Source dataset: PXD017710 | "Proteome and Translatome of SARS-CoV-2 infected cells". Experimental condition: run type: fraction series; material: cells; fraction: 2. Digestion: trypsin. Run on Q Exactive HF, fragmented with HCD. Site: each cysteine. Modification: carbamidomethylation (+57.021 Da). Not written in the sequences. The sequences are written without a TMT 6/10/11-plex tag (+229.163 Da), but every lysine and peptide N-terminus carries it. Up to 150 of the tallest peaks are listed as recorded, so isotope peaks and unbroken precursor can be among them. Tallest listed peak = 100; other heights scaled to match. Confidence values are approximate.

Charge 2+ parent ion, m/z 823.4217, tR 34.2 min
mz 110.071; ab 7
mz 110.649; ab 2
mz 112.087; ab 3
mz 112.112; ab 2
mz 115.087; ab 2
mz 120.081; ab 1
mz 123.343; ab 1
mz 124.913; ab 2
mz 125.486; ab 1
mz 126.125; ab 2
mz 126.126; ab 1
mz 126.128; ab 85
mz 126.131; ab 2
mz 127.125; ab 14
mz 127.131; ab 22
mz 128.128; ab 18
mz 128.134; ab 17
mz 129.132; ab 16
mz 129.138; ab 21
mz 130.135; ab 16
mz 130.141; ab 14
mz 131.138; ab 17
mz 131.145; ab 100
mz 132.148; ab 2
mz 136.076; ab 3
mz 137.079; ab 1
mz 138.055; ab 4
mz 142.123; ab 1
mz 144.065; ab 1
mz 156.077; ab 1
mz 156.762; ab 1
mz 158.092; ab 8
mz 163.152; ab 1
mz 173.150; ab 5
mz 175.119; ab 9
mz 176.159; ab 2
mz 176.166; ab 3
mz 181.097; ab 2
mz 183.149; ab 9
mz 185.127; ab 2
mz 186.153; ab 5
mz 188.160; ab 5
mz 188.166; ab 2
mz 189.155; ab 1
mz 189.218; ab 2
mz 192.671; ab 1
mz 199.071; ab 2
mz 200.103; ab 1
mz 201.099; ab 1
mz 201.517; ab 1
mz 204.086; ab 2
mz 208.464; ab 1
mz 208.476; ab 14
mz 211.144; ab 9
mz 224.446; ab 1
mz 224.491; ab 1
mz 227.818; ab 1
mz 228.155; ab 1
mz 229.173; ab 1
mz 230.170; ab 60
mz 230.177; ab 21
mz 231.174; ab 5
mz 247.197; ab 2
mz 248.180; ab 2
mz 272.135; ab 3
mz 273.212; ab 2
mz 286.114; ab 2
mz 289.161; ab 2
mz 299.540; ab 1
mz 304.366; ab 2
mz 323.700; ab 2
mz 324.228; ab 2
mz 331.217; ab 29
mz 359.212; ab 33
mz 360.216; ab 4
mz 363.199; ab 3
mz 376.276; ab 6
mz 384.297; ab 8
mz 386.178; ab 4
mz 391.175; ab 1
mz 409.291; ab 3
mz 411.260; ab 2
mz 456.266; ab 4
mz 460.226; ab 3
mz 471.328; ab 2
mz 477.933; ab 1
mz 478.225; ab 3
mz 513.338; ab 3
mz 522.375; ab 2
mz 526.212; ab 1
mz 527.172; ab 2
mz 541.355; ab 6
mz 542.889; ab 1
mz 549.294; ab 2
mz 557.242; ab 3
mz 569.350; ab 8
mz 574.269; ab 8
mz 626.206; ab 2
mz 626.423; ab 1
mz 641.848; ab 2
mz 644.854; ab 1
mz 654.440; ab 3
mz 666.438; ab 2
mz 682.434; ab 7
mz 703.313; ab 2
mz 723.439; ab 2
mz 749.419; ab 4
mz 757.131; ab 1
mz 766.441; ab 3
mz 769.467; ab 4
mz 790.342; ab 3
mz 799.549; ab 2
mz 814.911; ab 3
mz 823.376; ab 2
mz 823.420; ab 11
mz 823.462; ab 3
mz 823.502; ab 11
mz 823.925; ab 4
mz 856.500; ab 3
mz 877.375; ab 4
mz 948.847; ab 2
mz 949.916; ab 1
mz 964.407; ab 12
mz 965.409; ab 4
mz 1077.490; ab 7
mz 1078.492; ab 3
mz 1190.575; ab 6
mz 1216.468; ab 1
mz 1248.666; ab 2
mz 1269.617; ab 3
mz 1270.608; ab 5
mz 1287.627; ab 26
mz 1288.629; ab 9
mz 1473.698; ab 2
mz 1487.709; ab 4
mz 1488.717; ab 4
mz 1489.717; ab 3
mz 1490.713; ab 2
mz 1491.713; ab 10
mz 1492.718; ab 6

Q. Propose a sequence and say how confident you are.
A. EPLLSSSENGNGGR - secure

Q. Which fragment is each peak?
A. tag reporter (131.145); tag reporter (126.128); tag ion (230.170); b1 (359.212); a1 (331.217); y13 (1287.627); tag reporter (127.131); tag reporter (129.138); tag reporter (128.128); tag reporter (128.134); tag reporter (131.138); tag reporter (129.132); tag reporter (130.135); tag reporter (127.125); tag reporter (130.141); y10 (964.407); precursor 2+ (823.420); y1 (175.119); y13 13C (1288.629); PL-CO internal (183.149); PL internal (211.144); b3 (569.350); y1-NH3 (158.092); y6 (574.269); b4 (682.434); y11 (1077.490); a3 (541.355); y12 (1190.575); y13-NH3 (1270.608); tag ion 13C (231.174); b2 (456.266); y4-NH3 (386.178); precursor 2+ 13C (823.925); b5 (769.467); y9 (877.375); y10 13C (965.409); b1 13C (360.216); y8 (790.342); a4 (654.440); y13-H2O (1269.617); y5 (460.226); imm. R-NH3 (112.087); y6-NH3 (557.242); y11 13C (1078.492); y3-NH3 (272.135); b6 (856.500); precursor-NH3 2+ (814.911); PLL internal (324.228); tag reporter 13C (132.148); y7 (703.313); PLLS internal (411.260); NGN internal (286.114); tag reporter (126.131); tag reporter (126.125); y3 (289.161); tag reporter (126.126)

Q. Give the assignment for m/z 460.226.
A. The peak at m/z 460.226 is assigned to y5, which represents the last 5 residues (GNGGR), charge 1+.